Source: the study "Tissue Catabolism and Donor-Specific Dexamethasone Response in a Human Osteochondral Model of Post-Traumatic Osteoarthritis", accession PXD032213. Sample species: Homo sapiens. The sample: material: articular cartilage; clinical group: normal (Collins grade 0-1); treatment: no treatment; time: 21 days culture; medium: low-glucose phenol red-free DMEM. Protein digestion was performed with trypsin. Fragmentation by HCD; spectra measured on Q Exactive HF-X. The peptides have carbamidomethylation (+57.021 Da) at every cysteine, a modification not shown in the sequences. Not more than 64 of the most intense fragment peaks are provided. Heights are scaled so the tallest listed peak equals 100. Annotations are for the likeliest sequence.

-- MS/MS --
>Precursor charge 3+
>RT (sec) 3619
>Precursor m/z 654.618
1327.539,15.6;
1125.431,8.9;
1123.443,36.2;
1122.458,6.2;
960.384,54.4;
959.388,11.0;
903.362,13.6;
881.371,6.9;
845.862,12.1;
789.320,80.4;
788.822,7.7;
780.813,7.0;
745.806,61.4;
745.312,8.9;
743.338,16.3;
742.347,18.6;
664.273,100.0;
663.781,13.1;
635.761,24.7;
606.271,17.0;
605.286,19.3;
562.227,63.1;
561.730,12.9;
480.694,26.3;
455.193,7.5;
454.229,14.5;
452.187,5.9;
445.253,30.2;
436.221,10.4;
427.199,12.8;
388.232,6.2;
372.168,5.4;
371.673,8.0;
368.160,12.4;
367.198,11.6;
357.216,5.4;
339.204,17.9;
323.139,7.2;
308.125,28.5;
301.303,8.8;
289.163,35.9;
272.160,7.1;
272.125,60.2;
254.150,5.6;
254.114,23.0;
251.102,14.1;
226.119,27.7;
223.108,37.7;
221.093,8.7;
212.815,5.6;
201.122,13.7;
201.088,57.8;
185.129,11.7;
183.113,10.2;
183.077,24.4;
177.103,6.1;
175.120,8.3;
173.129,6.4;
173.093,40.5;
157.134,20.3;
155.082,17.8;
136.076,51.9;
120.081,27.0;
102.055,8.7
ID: unknown